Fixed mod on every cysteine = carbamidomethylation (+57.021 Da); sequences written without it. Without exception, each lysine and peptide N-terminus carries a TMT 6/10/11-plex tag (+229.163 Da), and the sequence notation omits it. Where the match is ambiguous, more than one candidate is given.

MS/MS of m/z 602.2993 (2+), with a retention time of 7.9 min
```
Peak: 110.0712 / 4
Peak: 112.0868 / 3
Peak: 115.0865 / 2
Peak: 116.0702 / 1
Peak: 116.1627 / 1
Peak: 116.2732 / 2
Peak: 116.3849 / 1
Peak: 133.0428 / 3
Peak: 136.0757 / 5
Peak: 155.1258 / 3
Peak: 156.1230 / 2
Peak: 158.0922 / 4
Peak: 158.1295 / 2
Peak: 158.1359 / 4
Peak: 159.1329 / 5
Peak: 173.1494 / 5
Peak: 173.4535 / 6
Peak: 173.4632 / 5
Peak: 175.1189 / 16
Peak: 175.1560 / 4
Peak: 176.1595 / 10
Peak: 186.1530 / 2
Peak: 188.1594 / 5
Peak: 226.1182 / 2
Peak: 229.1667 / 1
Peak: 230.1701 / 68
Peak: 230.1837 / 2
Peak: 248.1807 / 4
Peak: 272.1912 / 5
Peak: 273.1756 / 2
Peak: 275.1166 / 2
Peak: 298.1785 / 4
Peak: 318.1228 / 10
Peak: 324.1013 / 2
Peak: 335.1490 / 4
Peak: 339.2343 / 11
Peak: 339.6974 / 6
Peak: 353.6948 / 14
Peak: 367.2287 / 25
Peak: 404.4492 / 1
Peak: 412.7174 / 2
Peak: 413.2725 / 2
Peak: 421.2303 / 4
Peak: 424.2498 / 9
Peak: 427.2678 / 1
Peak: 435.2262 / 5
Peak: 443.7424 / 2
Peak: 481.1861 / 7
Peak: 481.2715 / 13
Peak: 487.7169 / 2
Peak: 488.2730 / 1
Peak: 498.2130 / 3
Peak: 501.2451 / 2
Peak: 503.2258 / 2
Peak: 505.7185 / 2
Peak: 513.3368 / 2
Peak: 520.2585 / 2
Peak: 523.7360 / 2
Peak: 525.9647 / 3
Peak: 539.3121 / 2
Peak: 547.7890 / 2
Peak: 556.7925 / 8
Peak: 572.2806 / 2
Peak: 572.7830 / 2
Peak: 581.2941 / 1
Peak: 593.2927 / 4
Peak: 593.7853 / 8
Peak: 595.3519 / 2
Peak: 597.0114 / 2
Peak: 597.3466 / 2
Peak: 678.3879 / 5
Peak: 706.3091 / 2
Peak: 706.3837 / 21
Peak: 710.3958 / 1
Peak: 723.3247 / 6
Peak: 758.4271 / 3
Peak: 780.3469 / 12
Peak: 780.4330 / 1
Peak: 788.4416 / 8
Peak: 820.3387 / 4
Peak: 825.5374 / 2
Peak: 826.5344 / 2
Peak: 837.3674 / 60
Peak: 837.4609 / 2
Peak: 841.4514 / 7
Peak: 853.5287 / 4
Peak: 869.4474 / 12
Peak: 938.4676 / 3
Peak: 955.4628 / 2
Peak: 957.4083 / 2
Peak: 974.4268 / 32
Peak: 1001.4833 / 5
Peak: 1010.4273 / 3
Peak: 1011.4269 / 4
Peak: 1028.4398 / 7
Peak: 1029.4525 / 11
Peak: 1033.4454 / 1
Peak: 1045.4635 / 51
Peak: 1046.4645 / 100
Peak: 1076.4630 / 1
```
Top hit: HGGPQYCR
Estimated confidence: 0.99
Mods: only the fixed ones
Monoisotopic mass: 1202.5818 Da
Share of listed intensity explained: 47%
Bonds covered: 6 of 7
Neutral mass: 1202.584 Da
Peak labels: 110.0712 H immonium, 112.0868 R-NH3 immonium, 133.0428 C(cam) immonium, 136.0757 Y immonium, 158.0922 y1-NH3, 175.1189 y1, 230.1701 cleaved tag, 318.1228 y2-NH3, 335.1490 y2, 339.2343 a1, 353.6948 b5++, 367.2287 b1, 424.2498 b2, 435.2262 b6++, 481.1861 y3-NH3, 481.2715 b3, 498.2130 y3, 593.2927 precursor-H2O++, 593.7853 precursor-NH3++, 678.3879 a5, 706.3837 b5, 723.3247 y5, 780.3469 y6, 820.3387 y7-NH3, 837.3674 y7, 841.4514 a6, 869.4474 b6

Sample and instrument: The sample analysed here came from Homo sapiens. Sample conditions: material: sperm from semen; clinical group: normal. The protein sample was treated with trypsin for digestion. Precursors were fragmented using HCD; instrument: Orbitrap Fusion.